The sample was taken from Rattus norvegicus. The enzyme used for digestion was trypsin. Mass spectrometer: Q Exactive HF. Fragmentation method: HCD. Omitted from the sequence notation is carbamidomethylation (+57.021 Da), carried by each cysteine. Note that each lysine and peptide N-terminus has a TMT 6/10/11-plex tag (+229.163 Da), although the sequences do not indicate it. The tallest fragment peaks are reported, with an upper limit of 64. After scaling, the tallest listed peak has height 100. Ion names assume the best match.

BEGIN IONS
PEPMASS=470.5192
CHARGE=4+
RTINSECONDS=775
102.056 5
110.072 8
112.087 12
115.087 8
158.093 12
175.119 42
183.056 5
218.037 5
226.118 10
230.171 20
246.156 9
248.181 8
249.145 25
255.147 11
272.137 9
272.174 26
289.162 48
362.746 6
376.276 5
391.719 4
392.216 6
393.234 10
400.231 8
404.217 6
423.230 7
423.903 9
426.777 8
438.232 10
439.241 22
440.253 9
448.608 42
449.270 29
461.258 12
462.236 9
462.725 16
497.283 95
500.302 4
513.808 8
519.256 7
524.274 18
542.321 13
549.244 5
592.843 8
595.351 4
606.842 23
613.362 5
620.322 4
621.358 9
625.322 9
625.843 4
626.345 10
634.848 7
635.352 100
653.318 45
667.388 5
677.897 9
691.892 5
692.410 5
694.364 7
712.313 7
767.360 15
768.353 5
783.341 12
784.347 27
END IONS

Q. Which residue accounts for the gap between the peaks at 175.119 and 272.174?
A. Gap: 97.055 | Match: proline (P) | Residue mass: 97.053

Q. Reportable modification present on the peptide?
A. No, there is none to report.

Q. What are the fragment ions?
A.
  175.119 y1
  272.174 y2
  400.231 y3
  497.283 y4
  249.145 y4++
  667.388 y6
  362.746 b2++
  426.777 b3++
  513.808 b5++
  542.321 b6++
  606.842 b7++
  635.352 b8++
  423.903 b8+++
  691.892 b9++
  158.093 y1-NH3
  255.147 y2-NH3
  462.236 y9-NH3++
  626.345 b8-H2O++
  226.118 int(PQ)
  102.056 immonium E
  110.072 immonium H
  112.087 immonium R-NH3
  230.171 cleaved tag

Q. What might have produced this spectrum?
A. KHQSSGEGLPQPR [near certain]